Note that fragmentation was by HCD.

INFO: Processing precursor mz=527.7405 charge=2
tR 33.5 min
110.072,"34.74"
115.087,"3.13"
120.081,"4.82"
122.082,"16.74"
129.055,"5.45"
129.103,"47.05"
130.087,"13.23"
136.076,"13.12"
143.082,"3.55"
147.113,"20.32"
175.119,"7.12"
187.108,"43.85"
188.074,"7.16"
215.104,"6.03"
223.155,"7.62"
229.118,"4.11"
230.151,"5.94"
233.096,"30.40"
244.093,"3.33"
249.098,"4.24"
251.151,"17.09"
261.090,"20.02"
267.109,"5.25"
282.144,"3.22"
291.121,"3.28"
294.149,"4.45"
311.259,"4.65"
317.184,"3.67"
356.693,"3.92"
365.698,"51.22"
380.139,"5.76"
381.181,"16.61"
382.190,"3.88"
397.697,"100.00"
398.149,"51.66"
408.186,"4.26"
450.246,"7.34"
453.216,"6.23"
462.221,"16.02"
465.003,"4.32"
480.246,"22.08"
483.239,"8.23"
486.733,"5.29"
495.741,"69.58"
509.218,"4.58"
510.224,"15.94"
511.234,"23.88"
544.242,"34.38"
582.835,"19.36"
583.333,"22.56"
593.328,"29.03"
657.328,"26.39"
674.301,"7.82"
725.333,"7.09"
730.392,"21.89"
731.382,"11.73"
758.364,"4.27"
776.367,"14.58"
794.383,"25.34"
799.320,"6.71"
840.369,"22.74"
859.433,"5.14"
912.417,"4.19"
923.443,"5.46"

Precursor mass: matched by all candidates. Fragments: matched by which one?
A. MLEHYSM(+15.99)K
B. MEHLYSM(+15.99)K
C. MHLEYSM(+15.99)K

B, sequence MEHLYSM(+15.99)K. Compare the matched b and y ions: 8 for A, 12 for B and 9 for C.

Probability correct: 99%
Assigned peaks: 397.70 is y6 2+ | 495.74 is precursor-CH4SO 2+ | 398.15 is b3 | 365.70 is y6-CH4SO 2+ | 129.10 is y1-H2O | 110.07 is H immonium | 544.24 is y4 | 233.10 is a2 | 593.33 is y5-CH4SO | 657.33 is y5 | 794.38 is y6 | 511.23 is b4 | 480.25 is y4-CH4SO | 730.39 is y6-CH4SO | 147.11 is y1 | 261.09 is b2 | 251.15 is internal HL | 381.18 is y3 | 462.22 is y7 2+ | 776.37 is y6-H2O | 130.09 is y1-NH3 | 136.08 is Y immonium | 483.24 is a4 | 674.30 is b5 | 223.16 is internal HL-CO | 453.22 is y7-H2O 2+ | 230.15 is y2-CH4SO | 380.14 is b3-H2O | 267.11 is internal EH | 859.43 is y7-CH4SO | 294.15 is y2 | 249.10 is internal EH-H2O | 317.18 is y3-CH4SO